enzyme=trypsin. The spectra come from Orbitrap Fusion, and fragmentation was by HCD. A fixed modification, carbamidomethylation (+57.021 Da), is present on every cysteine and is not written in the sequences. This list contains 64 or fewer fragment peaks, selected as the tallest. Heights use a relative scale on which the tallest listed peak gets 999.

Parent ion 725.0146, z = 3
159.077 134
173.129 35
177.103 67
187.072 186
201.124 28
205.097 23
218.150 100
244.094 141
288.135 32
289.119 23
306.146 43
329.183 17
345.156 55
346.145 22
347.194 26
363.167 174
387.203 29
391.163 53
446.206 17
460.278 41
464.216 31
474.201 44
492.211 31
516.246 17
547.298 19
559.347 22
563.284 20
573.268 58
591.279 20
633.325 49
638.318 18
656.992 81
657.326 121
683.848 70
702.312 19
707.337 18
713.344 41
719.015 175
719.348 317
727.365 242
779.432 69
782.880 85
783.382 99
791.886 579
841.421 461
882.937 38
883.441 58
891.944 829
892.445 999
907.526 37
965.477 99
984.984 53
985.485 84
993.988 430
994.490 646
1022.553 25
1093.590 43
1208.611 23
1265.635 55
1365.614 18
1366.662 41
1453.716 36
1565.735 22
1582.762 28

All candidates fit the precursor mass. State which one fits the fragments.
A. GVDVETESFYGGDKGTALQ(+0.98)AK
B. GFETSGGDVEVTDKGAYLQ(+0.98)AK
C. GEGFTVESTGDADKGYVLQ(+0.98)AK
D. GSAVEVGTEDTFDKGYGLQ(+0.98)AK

Candidate C: GEGFTVESTGDADKGYVLQ(+0.98)AK. The number of matched b and y ions is 3 for A, 5 for B, 26 for C and 3 for D.

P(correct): 0.99
Assigned peaks: a2 159.077, int GF-CO 177.103, b2 187.072, y2-NH3 201.124, int GF 205.097, y2 218.150, b3 244.094, int GFT-H2O 288.135, int GFT 306.146, y3-H2O 329.183, y3 347.194, a4 363.167, b4 391.163, y4 460.278, a5 464.216, b5-H2O 474.201, b5 492.211, y10^2 547.298, y5 559.347, a6 563.284, b6-H2O 573.268, b6 591.279, y12^2 633.325, y13^2 683.848, b7-H2O 702.312, prec-H2O^3 719.015, prec-H2O^3 isotope 719.348, y14^2 727.365, y7 779.432, y15-H2O^2 782.880, y15-H2O^2 isotope 783.382, y15^2 791.886, y16^2 841.421, y17-H2O^2 882.937, y17-H2O^2 isotope 883.441, y17^2 891.944, y17^2 isotope 892.445, y8 907.526, y18^2 965.477, y19-H2O^2 984.984, y19-NH3^2 985.485, y19^2 993.988, y19^2 isotope 994.490, y9 1022.553, y10 1093.590, y11 1208.611, y12 1265.635, y14 1453.716, y15-NH3 1565.735, y15 1582.762